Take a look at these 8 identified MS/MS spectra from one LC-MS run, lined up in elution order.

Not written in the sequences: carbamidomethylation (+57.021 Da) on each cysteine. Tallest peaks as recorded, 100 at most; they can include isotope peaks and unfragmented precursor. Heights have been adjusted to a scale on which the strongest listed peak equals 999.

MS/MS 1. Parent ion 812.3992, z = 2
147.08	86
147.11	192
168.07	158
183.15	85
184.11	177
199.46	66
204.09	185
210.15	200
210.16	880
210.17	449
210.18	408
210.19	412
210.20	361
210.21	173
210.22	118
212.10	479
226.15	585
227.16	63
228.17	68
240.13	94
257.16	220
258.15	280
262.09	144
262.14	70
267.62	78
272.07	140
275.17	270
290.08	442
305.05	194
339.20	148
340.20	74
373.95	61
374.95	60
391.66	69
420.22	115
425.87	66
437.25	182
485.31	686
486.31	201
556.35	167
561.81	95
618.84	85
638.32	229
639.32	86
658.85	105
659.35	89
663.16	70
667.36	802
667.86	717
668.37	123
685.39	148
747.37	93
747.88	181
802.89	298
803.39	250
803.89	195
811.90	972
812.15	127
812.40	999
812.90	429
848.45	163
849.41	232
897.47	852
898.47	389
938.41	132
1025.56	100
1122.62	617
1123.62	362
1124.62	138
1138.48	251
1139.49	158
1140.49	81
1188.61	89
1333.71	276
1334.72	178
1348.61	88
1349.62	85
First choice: ECPNPKPDEAPLQK at M+1
Posterior probability: 99%
Close rivals: n/a
Mods: only the fixed ones | Explained intensity: 73% | Measured neutral mass: 1622.784 Da (M+1 peak)
What each peak is:
y_1: 147.11
int PN-CO: 184.11
int PN: 212.10
int PK: 226.15
int PK+i: 227.16
y_2-H2O: 257.16
y_2-NH3: 258.15
a_2: 262.09
b_2-H2O: 272.07
y_2: 275.17
b_2: 290.08
int PLQ: 339.20
int NPK: 340.20
int PNPK: 437.25
y_4: 485.31
y_4+i: 486.31
y_5: 556.35
y_10²⁺: 561.81
y_11²⁺: 618.84
int PKPDEA: 638.32
int PKPDEA+i: 639.32
y_12-NH3²⁺: 658.85
y_12-NH3²⁺+i: 659.35
y_12²⁺: 667.36
y_12²⁺+i: 667.86
y_12²⁺+2i: 668.37
y_6: 685.39
y_13²⁺: 747.37
y_13²⁺+i: 747.88
precursor-H2O²⁺: 802.89
precursor-H2O²⁺+i: 803.39
precursor-H2O²⁺+2i: 803.89
precursor²⁺: 811.90
precursor²⁺+i: 812.40
precursor²⁺+2i: 812.90
y_8: 897.47
y_8+i: 898.47
b_8: 938.41
y_9: 1025.56
y_10: 1122.62
y_10+i: 1123.62
y_10+2i: 1124.62
b_10: 1138.48
b_10+i: 1139.49
b_10+2i: 1140.49
y_12: 1333.71
y_12+i: 1334.72
b_12: 1348.61
b_12+i: 1349.62

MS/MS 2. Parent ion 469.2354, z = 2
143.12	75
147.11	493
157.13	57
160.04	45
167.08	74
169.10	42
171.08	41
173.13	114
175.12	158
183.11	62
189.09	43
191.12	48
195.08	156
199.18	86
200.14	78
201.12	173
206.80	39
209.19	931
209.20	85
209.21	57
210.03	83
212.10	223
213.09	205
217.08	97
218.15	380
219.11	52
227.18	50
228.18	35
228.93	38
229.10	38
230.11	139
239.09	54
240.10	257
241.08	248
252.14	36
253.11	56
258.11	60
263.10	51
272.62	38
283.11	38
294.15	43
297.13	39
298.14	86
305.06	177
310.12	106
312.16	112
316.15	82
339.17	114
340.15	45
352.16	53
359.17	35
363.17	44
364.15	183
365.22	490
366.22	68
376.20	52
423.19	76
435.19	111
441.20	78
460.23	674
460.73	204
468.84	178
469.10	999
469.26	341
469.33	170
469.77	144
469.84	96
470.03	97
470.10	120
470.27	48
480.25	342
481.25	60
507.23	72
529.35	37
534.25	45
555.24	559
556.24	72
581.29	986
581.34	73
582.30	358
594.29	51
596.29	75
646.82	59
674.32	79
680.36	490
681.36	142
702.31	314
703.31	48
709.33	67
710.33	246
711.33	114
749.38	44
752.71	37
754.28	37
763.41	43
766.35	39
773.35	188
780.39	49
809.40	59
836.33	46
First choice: QEVTDFAK
Posterior probability: 99%
Close rivals: n/a
Mods: none | Precursor mass error: +1.1 ppm | Explained intensity: 53% | Measured neutral mass: 936.456 Da | Specificity: one end was not made by the enzyme
What each peak is:
y_1: 147.11
int TD-CO: 189.09
int FA-CO: 191.12
y_2-H2O: 200.14
y_2-NH3: 201.12
int TD: 217.08
y_2: 218.15
int FA: 219.11
a_2: 230.11
b_2-H2O: 240.10
b_2-NH3: 241.08
b_2: 258.11
int DF: 263.10
int VTD-H2O: 298.14
int VTD: 316.15
b_3-H2O: 339.17
b_3-NH3: 340.15
int TDF: 364.15
y_3: 365.22
y_3+i: 366.22
int TDFA: 435.19
b_4-NH3: 441.20
precursor-H2O²⁺: 460.23
precursor-H2O²⁺+i: 460.73
y_4: 480.25
y_4+i: 481.25
b_5-H2O: 555.24
b_5-H2O+i: 556.24
y_5: 581.29
y_5+i: 582.30
y_6: 680.36
y_6+i: 681.36
b_6-H2O: 702.31
b_6-H2O+i: 703.31
b_7-H2O: 773.35
y_7: 809.40

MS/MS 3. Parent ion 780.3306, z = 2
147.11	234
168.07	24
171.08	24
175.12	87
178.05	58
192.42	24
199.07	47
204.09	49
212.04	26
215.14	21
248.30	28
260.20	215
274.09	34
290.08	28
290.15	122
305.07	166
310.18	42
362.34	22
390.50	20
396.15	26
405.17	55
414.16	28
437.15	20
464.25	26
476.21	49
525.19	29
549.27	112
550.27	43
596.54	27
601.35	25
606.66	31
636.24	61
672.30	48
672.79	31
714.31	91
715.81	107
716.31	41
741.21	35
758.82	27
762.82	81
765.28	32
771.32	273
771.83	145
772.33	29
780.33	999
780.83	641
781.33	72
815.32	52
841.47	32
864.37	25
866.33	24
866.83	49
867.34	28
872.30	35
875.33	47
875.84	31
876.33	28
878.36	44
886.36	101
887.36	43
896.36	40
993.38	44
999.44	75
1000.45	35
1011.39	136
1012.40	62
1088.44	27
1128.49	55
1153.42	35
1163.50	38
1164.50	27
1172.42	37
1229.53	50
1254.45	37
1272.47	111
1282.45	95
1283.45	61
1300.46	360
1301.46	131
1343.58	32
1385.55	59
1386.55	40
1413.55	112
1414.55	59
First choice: ESNTELAEDCEIK + a sodium ion in place of a proton (+21.982 Da) (site open)
Posterior probability: 90%
Close rivals: n/a
Measured neutral mass: 1558.647 Da
What each peak is:
y_1: 147.11
b_2-H2O: 199.07
y_2: 260.20
int CE: 290.08
b_4-H2O: 414.16
y_4: 549.27
y_4+i: 550.27
y_11²⁺: 672.30
y_11²⁺+i: 672.79
y_12²⁺: 715.81
y_12²⁺+i: 716.31
precursor-H2O²⁺: 771.32
precursor-H2O²⁺+i: 771.83
precursor-H2O²⁺+2i: 772.33
precursor²⁺: 780.33
precursor²⁺+i: 780.83
precursor²⁺+2i: 781.33
y_6: 815.32
b_8-H2O: 878.36
y_7: 886.36
y_7+i: 887.36
b_8: 896.36
b_9-H2O: 993.38
y_8: 999.44
y_8+i: 1000.45
b_9: 1011.39
b_9+i: 1012.40
y_9: 1128.49
b_10-H2O: 1153.42
y_10: 1229.53
a_11: 1272.47
b_11-H2O: 1282.45
b_11-H2O+i: 1283.45
b_11: 1300.46
b_11+i: 1301.46
y_11: 1343.58
a_12: 1385.55
a_12+i: 1386.55
b_12: 1413.55
b_12+i: 1414.55

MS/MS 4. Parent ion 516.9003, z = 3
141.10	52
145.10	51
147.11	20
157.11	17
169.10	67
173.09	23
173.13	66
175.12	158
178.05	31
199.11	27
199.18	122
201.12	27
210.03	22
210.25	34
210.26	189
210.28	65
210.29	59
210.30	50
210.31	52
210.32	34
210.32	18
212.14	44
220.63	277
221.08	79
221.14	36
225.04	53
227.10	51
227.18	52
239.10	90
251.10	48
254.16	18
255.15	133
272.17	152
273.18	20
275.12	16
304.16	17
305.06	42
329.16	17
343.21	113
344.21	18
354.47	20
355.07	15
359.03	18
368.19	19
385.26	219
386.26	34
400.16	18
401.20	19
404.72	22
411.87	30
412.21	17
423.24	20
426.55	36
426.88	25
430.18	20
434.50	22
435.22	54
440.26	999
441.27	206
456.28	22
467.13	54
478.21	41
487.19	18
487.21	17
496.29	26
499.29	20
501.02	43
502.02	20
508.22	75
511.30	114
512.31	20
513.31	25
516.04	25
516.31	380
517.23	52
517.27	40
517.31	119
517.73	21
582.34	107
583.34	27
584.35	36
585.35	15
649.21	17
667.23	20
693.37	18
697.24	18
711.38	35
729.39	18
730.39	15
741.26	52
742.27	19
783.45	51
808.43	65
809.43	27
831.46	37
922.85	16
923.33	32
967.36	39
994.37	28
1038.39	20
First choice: ILTGSSEPEAAPAPR with an iron(III) ion in place of three protons (+52.911 Da) (unlocalised)
Posterior probability: 90%
Close rivals: n/a
Measured neutral mass: 1547.679 Da
What each peak is:
int AP-CO: 141.10
y_1-H2O: 157.11
int AP: 169.10
y_1: 175.12
int PE-CO: 199.11
a_2: 199.18
y_4²⁺: 220.63
y_4²⁺+i: 221.14
int PE: 227.10
b_2: 227.18
y_2-H2O: 254.16
y_2-NH3: 255.15
y_2: 272.17
y_2+i: 273.18
y_3: 343.21
y_3+i: 344.21
y_8²⁺: 404.72
y_4-NH3: 423.24
y_4: 440.26
y_4+i: 441.27
y_5: 511.30
y_5+i: 512.31
y_6: 582.34
y_6+i: 583.34
y_7-H2O: 693.37
y_7: 711.38
b_7: 741.26
b_7+i: 742.27
y_8: 808.43
y_8+i: 809.43
b_9: 967.36
b_10: 1038.39

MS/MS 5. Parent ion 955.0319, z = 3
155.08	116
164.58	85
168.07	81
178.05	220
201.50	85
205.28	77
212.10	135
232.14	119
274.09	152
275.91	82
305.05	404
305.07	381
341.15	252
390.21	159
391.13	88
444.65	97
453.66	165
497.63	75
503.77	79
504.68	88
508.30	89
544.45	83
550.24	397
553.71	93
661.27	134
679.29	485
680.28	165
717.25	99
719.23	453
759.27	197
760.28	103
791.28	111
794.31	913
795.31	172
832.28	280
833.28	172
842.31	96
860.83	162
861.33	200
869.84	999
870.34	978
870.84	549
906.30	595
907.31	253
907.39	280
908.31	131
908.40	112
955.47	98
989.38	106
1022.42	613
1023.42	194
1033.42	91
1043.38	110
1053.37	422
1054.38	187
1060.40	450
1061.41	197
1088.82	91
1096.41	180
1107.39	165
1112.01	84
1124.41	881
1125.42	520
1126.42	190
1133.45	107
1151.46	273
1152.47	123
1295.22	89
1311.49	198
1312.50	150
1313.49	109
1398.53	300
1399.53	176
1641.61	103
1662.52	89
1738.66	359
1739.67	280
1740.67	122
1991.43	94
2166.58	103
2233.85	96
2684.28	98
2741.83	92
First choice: DGYHDNGM[Oxidation]FAPGGESCEDIDECGTGR at M+1
Posterior probability: 98%
Close rivals: n/a
Mods: oxidation on M8 | Explained intensity: 74% | Measured neutral mass: 2862.074 Da (M+1 peak)
What each peak is:
int PG: 155.08
int PGG: 212.10
y_2: 232.14
int PGGE: 341.15
y_4: 390.21
b_8-H2O²⁺: 444.65
b_8²⁺: 453.66
y_5: 550.24
b_10-H2O²⁺: 553.71
y_6-H2O: 661.27
y_6: 679.29
y_6+i: 680.28
b_7: 759.27
b_7+i: 760.28
y_7: 794.31
y_7+i: 795.31
b_8-CH4SO: 842.31
y_16-H2O²⁺: 860.83
y_16-NH3²⁺: 861.33
y_16²⁺: 869.84
y_16²⁺+i: 870.34
y_16²⁺+2i: 870.84
b_8: 906.30
b_8+i: 907.31
y_8: 907.39
b_8+2i: 908.31
y_8+i: 908.40
b_9-CH4SO: 989.38
y_9: 1022.42
y_9+i: 1023.42
b_9: 1053.37
b_9+i: 1054.38
a_10: 1096.41
b_10-NH3: 1107.39
b_10: 1124.41
b_10+i: 1125.42
b_10+2i: 1126.42
y_10-H2O: 1133.45
y_10: 1151.46
y_10+i: 1152.47
y_11: 1311.49
y_11+i: 1312.50
y_11+2i: 1313.49
y_12: 1398.53
y_12+i: 1399.53
y_15: 1641.61
y_16: 1738.66
y_16+i: 1739.67
y_16+2i: 1740.67

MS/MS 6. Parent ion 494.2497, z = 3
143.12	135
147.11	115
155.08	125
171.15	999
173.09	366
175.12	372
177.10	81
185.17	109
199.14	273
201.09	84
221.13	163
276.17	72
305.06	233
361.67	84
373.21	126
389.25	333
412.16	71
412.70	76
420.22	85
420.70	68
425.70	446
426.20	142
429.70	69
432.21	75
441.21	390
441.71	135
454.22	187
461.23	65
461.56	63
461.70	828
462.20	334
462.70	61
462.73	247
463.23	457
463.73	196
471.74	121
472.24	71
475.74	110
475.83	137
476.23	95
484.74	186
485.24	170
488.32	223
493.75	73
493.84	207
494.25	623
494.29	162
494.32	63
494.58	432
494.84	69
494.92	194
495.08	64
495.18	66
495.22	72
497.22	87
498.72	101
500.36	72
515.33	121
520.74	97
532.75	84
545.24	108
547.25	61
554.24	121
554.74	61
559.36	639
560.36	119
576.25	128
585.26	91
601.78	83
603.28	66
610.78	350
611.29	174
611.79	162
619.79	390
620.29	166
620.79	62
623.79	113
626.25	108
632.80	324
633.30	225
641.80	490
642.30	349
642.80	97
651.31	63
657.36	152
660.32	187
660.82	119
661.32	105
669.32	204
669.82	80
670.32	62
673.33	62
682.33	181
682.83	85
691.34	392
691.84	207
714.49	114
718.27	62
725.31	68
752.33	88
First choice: VVIEDGVGDAVLTR + a calcium ion in place of two protons (+37.947 Da) (site open)
Posterior probability: 90%
Close rivals: n/a
Measured neutral mass: 1479.727 Da
What each peak is:
a_2: 171.15
y_1: 175.12
b_2: 199.14
y_2: 276.17
y_3: 389.25
y_9-H2O²⁺: 454.22
y_13³⁺: 461.23
y_13³⁺+i: 461.56
y_9²⁺: 463.23
y_9²⁺+i: 463.73
y_4: 488.32
precursor³⁺: 494.25
precursor³⁺+i: 494.58
precursor³⁺+2i: 494.92
y_10²⁺: 520.74
y_5: 559.36
y_5+i: 560.36
y_11-H2O²⁺: 576.25
y_11²⁺: 585.26
y_12-H2O²⁺: 632.80
y_12-H2O²⁺+i: 633.30
y_12²⁺: 641.80
y_12²⁺+i: 642.30
y_12²⁺+2i: 642.80
y_13-H2O²⁺: 682.33
y_13-H2O²⁺+i: 682.83
y_13²⁺: 691.34
y_13²⁺+i: 691.84
y_7-NH3: 752.33

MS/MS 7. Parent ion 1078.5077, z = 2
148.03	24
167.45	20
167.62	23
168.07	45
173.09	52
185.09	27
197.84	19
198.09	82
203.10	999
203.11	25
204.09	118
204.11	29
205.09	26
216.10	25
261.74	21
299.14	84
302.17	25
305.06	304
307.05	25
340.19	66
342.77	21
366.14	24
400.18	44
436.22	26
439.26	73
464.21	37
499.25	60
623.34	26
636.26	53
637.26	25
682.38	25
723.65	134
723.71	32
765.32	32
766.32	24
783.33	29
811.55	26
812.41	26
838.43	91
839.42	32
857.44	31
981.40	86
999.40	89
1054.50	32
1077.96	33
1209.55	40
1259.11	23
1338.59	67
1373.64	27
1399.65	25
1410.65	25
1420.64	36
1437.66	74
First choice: TAAGYGDFSEPLEVTTNTVPS
Posterior probability: 99%
Close rivals: n/a
Mods: none | Precursor mass error: +2.4 ppm | Explained intensity: 58% | Measured neutral mass: 2155.001 Da | Specificity: one end was not made by the enzyme
What each peak is:
b_2: 173.09
y_2-H2O: 185.09
int TN-H2O: 198.09
y_2: 203.10
y_2+i: 204.11
int TN: 216.10
y_3: 302.17
int EPL: 340.19
a_5: 436.22
int PLEV: 439.26
b_5: 464.21
y_5-H2O: 499.25
b_7: 636.26
b_8-H2O: 765.32
b_8-H2O+i: 766.32
b_8: 783.33
b_10-H2O: 981.40
b_10: 999.40
b_12: 1209.55
b_13: 1338.59
b_14: 1437.66

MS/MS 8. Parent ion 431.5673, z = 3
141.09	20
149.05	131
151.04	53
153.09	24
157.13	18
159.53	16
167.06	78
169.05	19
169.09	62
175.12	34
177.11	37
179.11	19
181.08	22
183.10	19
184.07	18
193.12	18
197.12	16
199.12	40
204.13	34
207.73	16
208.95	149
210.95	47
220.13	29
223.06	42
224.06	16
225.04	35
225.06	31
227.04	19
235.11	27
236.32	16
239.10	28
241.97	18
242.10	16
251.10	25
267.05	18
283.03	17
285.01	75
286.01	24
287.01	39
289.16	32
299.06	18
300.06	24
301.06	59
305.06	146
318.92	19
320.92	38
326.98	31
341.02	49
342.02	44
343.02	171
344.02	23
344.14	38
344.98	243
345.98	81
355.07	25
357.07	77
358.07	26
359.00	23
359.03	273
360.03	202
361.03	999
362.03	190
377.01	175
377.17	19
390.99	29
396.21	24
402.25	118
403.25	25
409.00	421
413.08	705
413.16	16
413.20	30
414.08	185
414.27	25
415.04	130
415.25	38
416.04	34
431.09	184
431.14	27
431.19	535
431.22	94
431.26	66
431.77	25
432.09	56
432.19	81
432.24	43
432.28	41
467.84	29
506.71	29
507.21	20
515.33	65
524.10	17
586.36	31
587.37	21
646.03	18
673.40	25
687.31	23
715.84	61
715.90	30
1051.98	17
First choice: VEDYLSAILNR
Posterior probability: 85%
Close rivals: n/a
Mods: none | Precursor mass error: +2.2 ppm | Explained intensity: 5% | Measured neutral mass: 1291.680 Da | Specificity: one end was not made by the enzyme
What each peak is:
y_1: 175.12
y_2: 289.16
b_3: 344.14
y_3: 402.25
y_3+i: 403.25
y_4: 515.33
y_5: 586.36
y_5+i: 587.37
y_6: 673.40

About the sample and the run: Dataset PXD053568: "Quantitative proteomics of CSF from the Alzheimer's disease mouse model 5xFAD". The sample was obtained from Mus musculus. The study tests how amyloid pathology in the 5xFAD Alzheimer's disease mouse model changes the cerebrospinal fluid proteome, using an improved CSF collection method. CSF from 7-month-old 5xFAD mice and wild-type littermates (n = 5 each) was analysed by label-free LC-MS/MS with both data-dependent and data-independent acquisition. Sample details: material: cerebrospinal fluid. Peptides were generated by digestion with trypsin. Fragmentation by HCD; spectra measured on Q Exactive HF.